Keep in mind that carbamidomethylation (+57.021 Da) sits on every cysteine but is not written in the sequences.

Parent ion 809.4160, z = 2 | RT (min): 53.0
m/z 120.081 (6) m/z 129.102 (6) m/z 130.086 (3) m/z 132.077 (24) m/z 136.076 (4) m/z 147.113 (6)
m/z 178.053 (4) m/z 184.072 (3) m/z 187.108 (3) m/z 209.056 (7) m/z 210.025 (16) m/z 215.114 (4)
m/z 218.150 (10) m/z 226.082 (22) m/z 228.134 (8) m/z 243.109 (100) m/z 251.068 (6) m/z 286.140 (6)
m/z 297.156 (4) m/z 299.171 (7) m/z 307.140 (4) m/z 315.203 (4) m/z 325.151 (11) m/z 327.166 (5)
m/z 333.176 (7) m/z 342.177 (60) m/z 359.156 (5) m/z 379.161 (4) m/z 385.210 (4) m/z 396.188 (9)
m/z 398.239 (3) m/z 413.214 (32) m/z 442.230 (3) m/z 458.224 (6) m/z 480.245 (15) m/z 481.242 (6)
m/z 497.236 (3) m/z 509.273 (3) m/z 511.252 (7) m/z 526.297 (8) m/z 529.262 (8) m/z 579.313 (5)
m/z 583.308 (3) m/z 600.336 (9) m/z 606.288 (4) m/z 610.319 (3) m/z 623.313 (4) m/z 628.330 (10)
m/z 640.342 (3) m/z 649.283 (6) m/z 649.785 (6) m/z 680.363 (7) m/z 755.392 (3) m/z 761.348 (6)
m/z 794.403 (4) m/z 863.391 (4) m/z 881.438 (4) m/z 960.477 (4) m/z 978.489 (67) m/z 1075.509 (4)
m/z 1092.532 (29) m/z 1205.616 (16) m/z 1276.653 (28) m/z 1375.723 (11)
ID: NQVALNPSNTVFDAK (0.99)
Precursor mass error: +1.0 ppm
Observed mass: 1616.817 Da
Order taken from the database: N1-Q2
Ions assigned:
y1 147.11
y2 218.15
y3 333.18
y4 480.25
y5 579.31
y6 680.36
y7 794.40
y8 881.44
y9 978.49
y10 1092.53
y11 1205.62
y12 1276.65
y13 1375.72
b2 243.11
b3 342.18
b4 413.21
b5 526.30
b6 640.34
y1-H2O 129.10
y1-NH3 130.09
y9-H2O 960.48
y10-NH3 1075.51
b2-NH3 226.08
b3-NH3 325.15
b4-NH3 396.19
b5-NH3 509.27
b6-NH3 623.31
a2 215.11
internal-QV 228.13
internal-QVA 299.17
internal-VALN 398.24
imm(F) 120.08

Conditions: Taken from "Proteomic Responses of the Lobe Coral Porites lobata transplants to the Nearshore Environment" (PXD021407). Sample organism: Porites lobata. The sample: material: coral fragment; extract: host S9 post-mitochondrial protein fraction, tryptic digest. Peptides were generated by digestion with trypsin. The fragmentation method was HCD, and the measurements were made on Q Exactive.